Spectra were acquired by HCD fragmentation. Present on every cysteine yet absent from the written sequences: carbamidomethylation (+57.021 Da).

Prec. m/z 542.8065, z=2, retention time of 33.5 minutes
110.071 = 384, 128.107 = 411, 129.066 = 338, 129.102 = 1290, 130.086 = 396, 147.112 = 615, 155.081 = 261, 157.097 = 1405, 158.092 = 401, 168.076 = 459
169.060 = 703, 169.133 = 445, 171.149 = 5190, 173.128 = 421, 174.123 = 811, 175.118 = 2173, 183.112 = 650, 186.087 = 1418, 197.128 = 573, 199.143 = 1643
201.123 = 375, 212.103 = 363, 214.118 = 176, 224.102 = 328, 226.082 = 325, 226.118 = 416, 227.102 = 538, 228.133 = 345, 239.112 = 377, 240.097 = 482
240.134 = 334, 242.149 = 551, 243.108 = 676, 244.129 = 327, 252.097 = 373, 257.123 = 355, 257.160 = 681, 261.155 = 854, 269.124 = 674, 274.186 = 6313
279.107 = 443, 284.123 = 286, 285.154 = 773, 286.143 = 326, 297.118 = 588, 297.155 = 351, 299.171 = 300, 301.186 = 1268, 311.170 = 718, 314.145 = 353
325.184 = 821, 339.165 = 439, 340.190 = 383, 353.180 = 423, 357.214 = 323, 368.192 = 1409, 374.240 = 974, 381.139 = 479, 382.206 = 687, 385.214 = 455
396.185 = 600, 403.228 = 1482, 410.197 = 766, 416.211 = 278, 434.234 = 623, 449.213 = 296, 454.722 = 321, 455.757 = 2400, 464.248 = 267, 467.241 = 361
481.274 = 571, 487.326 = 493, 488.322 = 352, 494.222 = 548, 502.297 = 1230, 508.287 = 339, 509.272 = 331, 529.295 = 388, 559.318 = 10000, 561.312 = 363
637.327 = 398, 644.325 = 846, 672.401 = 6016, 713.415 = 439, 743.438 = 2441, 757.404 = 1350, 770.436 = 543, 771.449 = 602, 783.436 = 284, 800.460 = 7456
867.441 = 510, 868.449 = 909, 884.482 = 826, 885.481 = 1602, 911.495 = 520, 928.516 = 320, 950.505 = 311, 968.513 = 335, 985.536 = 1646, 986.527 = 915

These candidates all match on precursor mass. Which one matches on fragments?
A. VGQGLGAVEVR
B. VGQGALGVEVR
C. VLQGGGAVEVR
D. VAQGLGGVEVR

VGQGALGVEVR, listed as B. Ion types: b and y; matched: 10 for A, 12 for B, 5 for C and 7 for D.

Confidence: confident
What each peak is: 129.066 (int(GA)); 129.102 (a2); 157.097 (b2); 158.092 (y1-17); 175.118 (y1); 186.087 (int(GQ)); 242.149 (int(GAL)); 243.108 (int(GQG)); 257.123 (int(QGA)); 257.160 (a3); 274.186 (y2); 285.154 (b3); 299.171 (int(GALG)); 314.145 (int(GQGA)); 385.214 (y3-18); 396.185 (b5-17); 403.228 (y3); 455.757 (y9-18^2+); 502.297 (y4); 508.287 (b6-18); 509.272 (b6-17); 559.318 (y5); 672.401 (y6); 743.438 (y7); 783.436 (y8-17); 800.460 (y8); 911.495 (y9-17); 928.516 (y9); 968.513 (y10-17); 985.536 (y10)